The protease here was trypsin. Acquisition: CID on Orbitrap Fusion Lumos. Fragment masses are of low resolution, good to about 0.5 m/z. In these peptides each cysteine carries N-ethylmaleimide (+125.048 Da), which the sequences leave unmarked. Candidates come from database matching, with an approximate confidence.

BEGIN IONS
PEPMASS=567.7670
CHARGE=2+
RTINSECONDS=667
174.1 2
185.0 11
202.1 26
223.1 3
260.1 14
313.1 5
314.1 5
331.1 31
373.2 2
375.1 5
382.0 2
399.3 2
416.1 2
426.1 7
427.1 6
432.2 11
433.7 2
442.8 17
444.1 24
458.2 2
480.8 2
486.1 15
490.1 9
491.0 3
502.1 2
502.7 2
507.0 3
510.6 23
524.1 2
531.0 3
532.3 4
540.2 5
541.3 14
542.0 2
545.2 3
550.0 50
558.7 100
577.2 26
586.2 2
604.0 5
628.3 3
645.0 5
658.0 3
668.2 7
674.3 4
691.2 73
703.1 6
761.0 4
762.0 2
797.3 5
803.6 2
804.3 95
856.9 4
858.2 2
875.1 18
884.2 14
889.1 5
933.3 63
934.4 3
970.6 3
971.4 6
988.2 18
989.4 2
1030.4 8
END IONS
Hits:
1. NSELNSDDIK (almost certain)
Mods: none; Molecular formula: C45H75N13O21; Theoretical neutral mass: 1133.5200 Da; Mass error: -0.5 ppm; Explained intensity: 71%; Cleavages seen: 9 of 9
Interpreted peaks: 185.0 -> b2-NH3+ | 202.1 -> b2+ | 260.1 -> y2+ | 313.1 -> b3-H2O+ | 331.1 -> b3+ | 375.1 -> y3+ | 416.1 -> a4+ | 426.1 -> b4-H2O+ | 444.1 -> b4+ | 490.1 -> y4+ | 491.0 -> y4+ M+1 | 510.6 -> y9++ | 540.2 -> b5-H2O+ | 558.7 -> parent-H2O++ | 577.2 -> y5+ | 628.3 -> b6-NH3+ | 691.2 -> y6+ | 804.3 -> y7+ | 858.2 -> b8-NH3+ | 875.1 -> b8+ | 933.3 -> y8+ | 934.4 -> y8+ M+1 | 971.4 -> b9-NH3+ | 988.2 -> b9+ | 989.4 -> b9+ M+1